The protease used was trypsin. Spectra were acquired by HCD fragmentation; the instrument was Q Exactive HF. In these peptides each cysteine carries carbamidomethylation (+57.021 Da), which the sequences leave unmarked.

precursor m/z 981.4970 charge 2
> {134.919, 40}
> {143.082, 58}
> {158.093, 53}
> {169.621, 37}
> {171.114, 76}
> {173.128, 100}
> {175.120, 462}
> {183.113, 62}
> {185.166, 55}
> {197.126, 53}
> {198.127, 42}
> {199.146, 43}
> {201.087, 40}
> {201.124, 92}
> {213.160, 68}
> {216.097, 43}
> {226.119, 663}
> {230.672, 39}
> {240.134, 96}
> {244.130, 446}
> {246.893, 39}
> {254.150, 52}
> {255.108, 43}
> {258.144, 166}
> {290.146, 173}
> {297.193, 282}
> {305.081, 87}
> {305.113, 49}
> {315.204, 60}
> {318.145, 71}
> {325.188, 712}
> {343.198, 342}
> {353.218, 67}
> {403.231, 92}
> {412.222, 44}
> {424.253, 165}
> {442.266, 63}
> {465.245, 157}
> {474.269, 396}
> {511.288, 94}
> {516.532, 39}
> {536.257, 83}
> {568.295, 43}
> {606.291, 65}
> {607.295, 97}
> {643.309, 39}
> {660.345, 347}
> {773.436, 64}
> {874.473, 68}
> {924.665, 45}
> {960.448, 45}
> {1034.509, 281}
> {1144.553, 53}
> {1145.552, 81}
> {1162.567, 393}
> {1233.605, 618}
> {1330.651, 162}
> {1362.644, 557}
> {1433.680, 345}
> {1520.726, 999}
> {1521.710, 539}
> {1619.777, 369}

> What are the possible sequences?
1. AATVVSAEAQCTLWALDR (prob. 99%)

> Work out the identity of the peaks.
  175.12 y1
  290.15 y2
  403.23 y3
  474.27 y4
  660.35 y5
  773.44 y6
  874.47 y7
  1034.51 y8
  1162.57 y9
  1233.61 y10
  1362.64 y11
  1433.68 y12
  1520.73 y13
  1619.78 y14
  143.08 b2
  244.13 b3
  343.20 b4
  442.27 b5
  158.09 y1-NH3
  1144.55 y9-H2O
  1145.55 y9-NH3
  226.12 b3-H2O
  325.19 b4-H2O
  424.25 b5-H2O
  511.29 b6-H2O
  315.20 a4
  173.13 internal-TV-CO
  183.11 internal-TV-H2O
  199.15 internal-VV
  201.09 internal-AE
  201.12 internal-TV
  240.13 internal-VSA-H2O
  258.14 internal-VSA

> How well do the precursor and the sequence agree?
The theoretical value, m/z 981.4911, yields a relative error of +6.0 ppm.